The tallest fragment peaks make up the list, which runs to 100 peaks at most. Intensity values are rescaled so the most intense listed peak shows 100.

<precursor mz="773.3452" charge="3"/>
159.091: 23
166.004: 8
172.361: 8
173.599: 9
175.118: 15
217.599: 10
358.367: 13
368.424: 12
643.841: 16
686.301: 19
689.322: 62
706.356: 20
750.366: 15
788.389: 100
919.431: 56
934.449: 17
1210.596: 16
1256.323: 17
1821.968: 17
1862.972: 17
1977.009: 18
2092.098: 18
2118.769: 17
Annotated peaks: 175.118 (y1 +R), 689.322 (y5), 788.389 (y6 +V), 919.431 (y7 +M), 159.091 (imm. W)
Sequences that fit:
  IGEVHDGAATM[Oxidation]DWMVQEQER (60%)
  something unlisted (40%)

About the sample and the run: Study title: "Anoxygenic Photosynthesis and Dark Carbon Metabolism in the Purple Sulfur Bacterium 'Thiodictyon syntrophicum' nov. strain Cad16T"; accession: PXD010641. The sample originates from Candidatus Thiodictyon syntrophicum str. Cad16. Sample details: strain: Cad16T; genome: GCA_002813775.1; material: cells from in situ dialysis bag culture; medium: autotrophic Pfennig's medium II; setting: Lake Cadagno chemocline, in situ. The digesting enzyme was trypsin. Instrument = Q Exactive; fragmentation = HCD.